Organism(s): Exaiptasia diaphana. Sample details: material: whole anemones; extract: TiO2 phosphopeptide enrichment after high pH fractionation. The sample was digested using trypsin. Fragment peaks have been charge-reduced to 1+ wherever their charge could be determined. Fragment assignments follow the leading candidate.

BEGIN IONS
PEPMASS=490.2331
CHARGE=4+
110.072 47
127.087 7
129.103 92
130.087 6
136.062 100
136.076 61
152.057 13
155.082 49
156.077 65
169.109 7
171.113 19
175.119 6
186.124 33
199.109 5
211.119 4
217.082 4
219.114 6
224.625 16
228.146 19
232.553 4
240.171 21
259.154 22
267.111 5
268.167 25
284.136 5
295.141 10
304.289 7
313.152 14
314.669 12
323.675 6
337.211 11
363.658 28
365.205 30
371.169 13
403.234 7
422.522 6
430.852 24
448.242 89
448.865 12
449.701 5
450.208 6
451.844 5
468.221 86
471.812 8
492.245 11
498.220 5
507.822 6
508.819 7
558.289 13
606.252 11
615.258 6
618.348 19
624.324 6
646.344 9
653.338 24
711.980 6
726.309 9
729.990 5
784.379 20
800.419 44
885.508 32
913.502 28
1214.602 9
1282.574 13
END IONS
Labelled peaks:
  156.077 y1
  284.136 y2
  371.169 y3
  468.221 y4
  653.338 y6
  784.379 y7
  1214.602 y11
  228.146 b2
  365.205 b3
  449.701 b8²⁺
  267.111 y2-NH3
  450.208 y4-H2O
  211.119 b2-NH3
  448.242 b4-H3PO4
  224.625 b4-H3PO4²⁺
  646.344 b6-H3PO4
  726.309 b6-H2O
  323.675 b6-H3PO4²⁺
  363.658 b6-H2O²⁺
  800.419 b8-H3PO4
  913.502 b9-H3PO4
  337.211 a3
  127.087 internal-PG-CO
  155.082 internal-PG
  171.113 internal-GI
  186.124 internal-GK
  199.109 internal-PT
  268.167 internal-PGI
  295.141 internal-PSQ-H2O
  313.152 internal-PSQ
  110.072 immonium H
  136.076 immonium Y
Match: RAHT(+79.97)PTPGIYMGKPSQH
Chance of being right: 0.98
Competing matches: none
Theoretical neutral mass: 1956.9030 Da
Precursor mass error: +0.2 ppm
Explained intensity: 61%
Cleavages seen: 10 of 16
Source protein: RRM domain-containing protein (A0A913WWF5)
Precursor neutral mass: 1956.903 Da
Order taken from the database: R1-A2, T4-T6, P7-G8, I9-Y10, G12-K13